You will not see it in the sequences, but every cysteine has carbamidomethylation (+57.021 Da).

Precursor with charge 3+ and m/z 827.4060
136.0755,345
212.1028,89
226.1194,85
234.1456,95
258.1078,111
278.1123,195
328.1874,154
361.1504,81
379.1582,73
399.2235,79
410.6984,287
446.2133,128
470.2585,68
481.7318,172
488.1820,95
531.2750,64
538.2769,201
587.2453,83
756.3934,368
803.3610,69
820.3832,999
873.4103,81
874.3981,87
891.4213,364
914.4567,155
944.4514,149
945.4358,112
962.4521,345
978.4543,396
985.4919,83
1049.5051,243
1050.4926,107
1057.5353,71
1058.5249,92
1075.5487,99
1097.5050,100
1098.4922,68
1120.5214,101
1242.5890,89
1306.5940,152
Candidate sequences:
- YNTAADALAALVDAAASAPQM[Oxidation]DVSK	very high, 99%
Mods: oxidation on M21
Elemental formula: C105H170N28O39S
Calculated monoisotopic mass: 2479.1901 Da
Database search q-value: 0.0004
Protein: Nuclear receptor corepressor 1 (Ncor1, Q60974)
Annotated peaks:
* 820.3832 = b8
* 978.4543 = y9
* 756.3934 = y7-CH4SO
* 891.4213 = b9
* 136.0755 = imm Y
* 962.4521 = b10
* 410.6984 = y7 2+
* 1049.5051 = y10
* 278.1123 = b2
* 914.4567 = y19-NH3 2+
* 328.1874 = internal LVD
* 1306.5940 = y13
* 944.4514 = b10-H2O
* 446.2133 = y8 2+
* 945.4358 = b10-NH3
* 258.1078 = internal AAD
* 1120.5214 = y11
* 1075.5487 = b11
* 488.1820 = internal PQM[Oxidation]D
* 234.1456 = y2
* 1058.5249 = b11-NH3
* 1242.5890 = y13-CH4SO
* 874.3981 = b9-NH3
* 226.1194 = internal PQ
* 985.4919 = y10-CH4SO
* 587.2453 = internal PQM[Oxidation]DV
* 873.4103 = b9-H2O
* 361.1504 = b3-H2O
* 399.2235 = internal ALVD
* 379.1582 = b3
* 1057.5353 = b11-H2O
* 803.3610 = b8-NH3
* 531.2750 = y5-CH4SO

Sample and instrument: The specimen is from Mus musculus. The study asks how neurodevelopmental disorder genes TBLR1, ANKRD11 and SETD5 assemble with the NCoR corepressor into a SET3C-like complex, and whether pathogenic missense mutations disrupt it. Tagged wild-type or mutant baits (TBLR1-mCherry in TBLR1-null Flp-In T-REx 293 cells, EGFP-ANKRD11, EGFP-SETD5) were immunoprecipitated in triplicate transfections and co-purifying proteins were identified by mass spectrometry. Immunoprecipitation of tagged baits from transfected human 293 cells; in-gel or FASP trypsin digestion; nanoLC on 50 cm EASY-Spray C18 column, 190 min gradient; Orbitrap Fusion Lumos DDA or Orbitrap Exploris 480 DIA; MaxQuant. Sample details: strain: Flp-In T-REx 293; material: cells; genotype: TBLR1 knockout; treatment: bait: wild-type TBLR1-mCherry. Protein digestion was performed with trypsin. Acquired with HCD fragmentation.